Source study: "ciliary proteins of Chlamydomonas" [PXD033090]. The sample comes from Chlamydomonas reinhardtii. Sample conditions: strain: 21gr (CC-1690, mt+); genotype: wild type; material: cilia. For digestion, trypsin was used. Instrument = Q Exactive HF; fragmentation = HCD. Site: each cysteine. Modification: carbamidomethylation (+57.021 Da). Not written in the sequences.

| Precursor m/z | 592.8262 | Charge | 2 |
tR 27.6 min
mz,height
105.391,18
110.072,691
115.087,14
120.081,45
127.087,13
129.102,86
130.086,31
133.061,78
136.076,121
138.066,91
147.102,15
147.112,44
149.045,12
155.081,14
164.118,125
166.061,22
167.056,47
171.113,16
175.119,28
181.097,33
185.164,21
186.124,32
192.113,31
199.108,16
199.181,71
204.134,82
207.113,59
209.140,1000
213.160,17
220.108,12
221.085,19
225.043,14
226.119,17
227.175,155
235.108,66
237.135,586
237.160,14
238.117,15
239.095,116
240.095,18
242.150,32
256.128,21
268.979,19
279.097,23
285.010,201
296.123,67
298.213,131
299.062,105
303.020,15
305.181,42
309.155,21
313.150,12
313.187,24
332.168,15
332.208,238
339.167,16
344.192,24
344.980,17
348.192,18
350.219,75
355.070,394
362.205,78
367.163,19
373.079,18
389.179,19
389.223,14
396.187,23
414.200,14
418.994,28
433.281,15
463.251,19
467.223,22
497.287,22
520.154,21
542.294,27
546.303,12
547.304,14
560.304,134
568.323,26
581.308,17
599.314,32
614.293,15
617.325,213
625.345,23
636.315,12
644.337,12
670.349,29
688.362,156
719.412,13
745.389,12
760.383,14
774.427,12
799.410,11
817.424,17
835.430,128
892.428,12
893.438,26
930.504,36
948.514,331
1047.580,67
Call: HVLFAGPTGTGK
Certainty: 99%
Chemical formula: C54H85N15O15
Matched intensity: 63%
Cleavages seen: 11 of 11
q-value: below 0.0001
Measured neutral mass: 1183.638 Da
Stretches of unproven order: none
Labelled peaks: 110.072 imm H; 120.081 imm F; 127.087 GP-CO internal; 129.102 y1-H2O+; 130.086 y1-NH3+; 147.112 y1+; 155.081 GP internal; 171.113 PT-CO internal; 181.097 PT-H2O internal; 185.164 VL-CO internal; 186.124 y2-H2O+; 199.108 PT internal; 204.134 y2+; 209.140 a2+; 213.160 VL internal; 226.119 AGP internal; 237.135 b2+; 238.117 GPT-H2O internal; 256.128 GPT internal; 305.181 y3+; 313.150 GPTG internal; 332.208 b3-H2O+; 344.192 y4-H2O+; 350.219 b3+; 362.205 y4+; 414.200 PTGTG internal; 463.251 y5+; 497.287 b4+; 542.294 y6-H2O+; 560.304 y6+; 568.323 b5+; 599.314 y7-H2O+; 617.325 y7+; 625.345 b6+; 670.349 y8-H2O+; 688.362 y8+; 817.424 y9-H2O+; 835.430 y9+; 930.504 y10-H2O+; 948.514 y10+; 1047.580 y11+